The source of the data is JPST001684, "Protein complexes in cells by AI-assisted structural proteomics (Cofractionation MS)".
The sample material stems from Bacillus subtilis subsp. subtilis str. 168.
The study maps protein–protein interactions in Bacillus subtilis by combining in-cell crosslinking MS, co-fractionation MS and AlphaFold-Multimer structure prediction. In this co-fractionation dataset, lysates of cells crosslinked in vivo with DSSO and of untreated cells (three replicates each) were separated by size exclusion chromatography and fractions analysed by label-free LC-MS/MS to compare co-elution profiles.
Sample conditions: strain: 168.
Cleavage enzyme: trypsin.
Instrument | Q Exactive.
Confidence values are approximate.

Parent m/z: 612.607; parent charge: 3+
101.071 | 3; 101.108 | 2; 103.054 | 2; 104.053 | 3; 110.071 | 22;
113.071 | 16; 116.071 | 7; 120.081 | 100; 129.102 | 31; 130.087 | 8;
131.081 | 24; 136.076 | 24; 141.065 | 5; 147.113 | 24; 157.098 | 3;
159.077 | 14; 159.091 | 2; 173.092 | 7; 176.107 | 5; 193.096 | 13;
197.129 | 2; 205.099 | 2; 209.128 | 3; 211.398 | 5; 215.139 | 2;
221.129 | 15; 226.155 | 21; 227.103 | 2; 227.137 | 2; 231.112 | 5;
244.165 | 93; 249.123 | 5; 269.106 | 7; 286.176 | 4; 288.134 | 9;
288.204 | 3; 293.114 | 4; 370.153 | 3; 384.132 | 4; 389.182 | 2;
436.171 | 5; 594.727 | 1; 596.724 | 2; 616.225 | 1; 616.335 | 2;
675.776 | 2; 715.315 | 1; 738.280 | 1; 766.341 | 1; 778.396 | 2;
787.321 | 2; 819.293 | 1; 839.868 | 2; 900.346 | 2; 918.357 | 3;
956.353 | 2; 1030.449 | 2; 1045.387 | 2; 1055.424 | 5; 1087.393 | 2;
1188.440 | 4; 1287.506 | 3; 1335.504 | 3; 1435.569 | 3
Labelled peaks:
  101.108 imm(K)
  104.053 imm(M)
  110.071 imm(H)
  120.081 imm(F)
  129.102 y1-H2O
  130.087 y1-NH3
  131.081 a2
  136.076 imm(Y)
  141.065 b2-H2O
  147.113 y1
  159.077 b2
  197.129 VP internal
  221.129 TF-CO internal
  226.155 y2-H2O
  227.137 y2-NH3
  231.112 TF-H2O internal
  244.165 y2
  249.123 TF internal
  269.106 MH internal
  288.134 b3-H2O
  293.114 YE internal
  370.153 TMH internal
  384.132 HMD internal
  389.182 b4-H2O
  436.171 YEE[Methyl] internal
  715.315 y11++
  778.396 y6
Likeliest peptide: GTFTMHMDHYEE[Methyl]VPK (long shot); or GTFTMHMDHYE[Methyl]EVPK (long shot)
The site of the modification is ambiguous.
Neutral mass: 1834.799 Da